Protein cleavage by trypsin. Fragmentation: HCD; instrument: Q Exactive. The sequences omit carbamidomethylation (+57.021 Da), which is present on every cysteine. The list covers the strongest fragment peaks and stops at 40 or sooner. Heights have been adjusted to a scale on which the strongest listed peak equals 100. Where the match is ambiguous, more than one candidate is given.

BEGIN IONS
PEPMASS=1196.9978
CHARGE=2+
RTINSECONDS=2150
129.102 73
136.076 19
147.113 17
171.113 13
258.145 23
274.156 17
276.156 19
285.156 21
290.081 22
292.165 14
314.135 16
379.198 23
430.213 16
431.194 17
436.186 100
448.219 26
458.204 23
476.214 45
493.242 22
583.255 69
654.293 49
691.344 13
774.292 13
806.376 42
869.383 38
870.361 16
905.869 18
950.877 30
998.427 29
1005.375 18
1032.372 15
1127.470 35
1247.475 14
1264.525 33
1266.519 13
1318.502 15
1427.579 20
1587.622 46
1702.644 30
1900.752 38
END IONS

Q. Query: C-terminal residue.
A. Lysine, written K.

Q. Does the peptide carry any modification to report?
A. Yes, the peptide carries deamidation on N7.

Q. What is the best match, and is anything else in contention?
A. KYSNPTN(+0.98)CYHEESQAFCEK, secure

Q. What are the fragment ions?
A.
- 147.113: y1
- 276.156: y2
- 436.186: y3
- 583.255: y4
- 654.293: y5
- 869.383: y7
- 998.427: y8
- 1127.470: y9
- 1264.525: y10
- 1427.579: y11
- 1587.622: y12
- 1702.644: y13
- 1900.752: y15
- 950.877: y15^2+
- 292.165: b2
- 379.198: b3
- 493.242: b4
- 691.344: b6
- 806.376: b7
- 1266.519: b10
- 870.361: b14^2+
- 905.869: b15^2+
- 129.102: y1-18
- 258.145: y2-18
- 274.156: b2-18
- 476.214: b4-17
- 290.081: CE internal
- 314.135: PTN(+0.98) internal
- 774.292: PTN(+0.98)CYH internal
- 136.076: imm. Y